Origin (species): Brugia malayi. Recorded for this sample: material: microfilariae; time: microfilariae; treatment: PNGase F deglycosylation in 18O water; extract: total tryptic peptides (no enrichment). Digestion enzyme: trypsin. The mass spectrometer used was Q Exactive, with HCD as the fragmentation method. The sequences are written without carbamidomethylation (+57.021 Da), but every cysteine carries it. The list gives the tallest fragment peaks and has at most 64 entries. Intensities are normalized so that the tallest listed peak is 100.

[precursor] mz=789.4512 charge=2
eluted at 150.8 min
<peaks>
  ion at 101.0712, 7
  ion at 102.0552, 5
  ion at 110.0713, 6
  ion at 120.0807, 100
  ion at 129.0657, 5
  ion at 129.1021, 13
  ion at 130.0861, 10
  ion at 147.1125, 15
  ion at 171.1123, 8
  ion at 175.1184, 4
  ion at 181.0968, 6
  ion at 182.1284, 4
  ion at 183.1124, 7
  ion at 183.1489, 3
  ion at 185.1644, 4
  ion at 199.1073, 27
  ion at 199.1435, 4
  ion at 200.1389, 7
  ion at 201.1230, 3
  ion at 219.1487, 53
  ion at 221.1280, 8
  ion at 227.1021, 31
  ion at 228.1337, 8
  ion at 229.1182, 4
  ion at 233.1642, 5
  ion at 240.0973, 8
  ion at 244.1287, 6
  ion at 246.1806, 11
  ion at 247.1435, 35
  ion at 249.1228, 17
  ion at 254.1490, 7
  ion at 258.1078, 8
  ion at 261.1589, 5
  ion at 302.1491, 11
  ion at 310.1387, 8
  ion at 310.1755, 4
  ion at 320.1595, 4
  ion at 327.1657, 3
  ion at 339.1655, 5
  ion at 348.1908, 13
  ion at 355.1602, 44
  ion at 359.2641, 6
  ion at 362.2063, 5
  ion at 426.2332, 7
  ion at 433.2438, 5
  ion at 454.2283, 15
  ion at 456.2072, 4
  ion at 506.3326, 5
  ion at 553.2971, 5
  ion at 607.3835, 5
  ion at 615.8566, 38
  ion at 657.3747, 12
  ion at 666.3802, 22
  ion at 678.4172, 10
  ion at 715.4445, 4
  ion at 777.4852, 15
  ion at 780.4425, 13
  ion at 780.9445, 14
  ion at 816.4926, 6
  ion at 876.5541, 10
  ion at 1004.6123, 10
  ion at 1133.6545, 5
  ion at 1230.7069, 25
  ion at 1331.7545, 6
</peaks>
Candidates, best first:
  VFTPEQVVATFLVK [0.99]
Mods: none; Elemental formula: C76H120N16O20; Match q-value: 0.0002; Precursor neutral mass: 1576.888 Da; Order taken from the database: V1-F2
What each peak is:
147.1125,y1
246.1806,y2
359.2641,y3
506.3326,y4
607.3835,y5
678.4172,y6
777.4852,y7
876.5541,y8
1004.6123,y9
1133.6545,y10
1230.7069,y11
615.8566,y11++
1331.7545,y12
666.3802,y12++
247.1435,b2
348.1908,b3
129.1021,y1-H2O
130.0861,y1-NH3
657.3747,y12-H2O++
219.1487,a2
780.4425,prec-H2O++
171.1123,int(VA)
181.0968,int(TP-H2O)
199.1073,int(TP)
199.1435,int(VV)
200.1389,int(QV-CO)
221.1280,int(FT-CO)
227.1021,int(PE)
228.1337,int(QV)
233.1642,int(FL-CO)
240.0973,int(EQ-H2O)
249.1228,int(FT)
258.1078,int(EQ)
261.1589,int(FL)
302.1491,int(ATF-H2O)
320.1595,int(ATF)
355.1602,int(PEQ)
362.2063,int(TFL)
433.2438,int(ATFL)
454.2283,int(PEQV)
456.2072,int(TPEQ)
553.2971,int(PEQVV)
101.0712,Q immonium
102.0552,E immonium
120.0807,F immonium
780.9445,prec-H2O++ 13C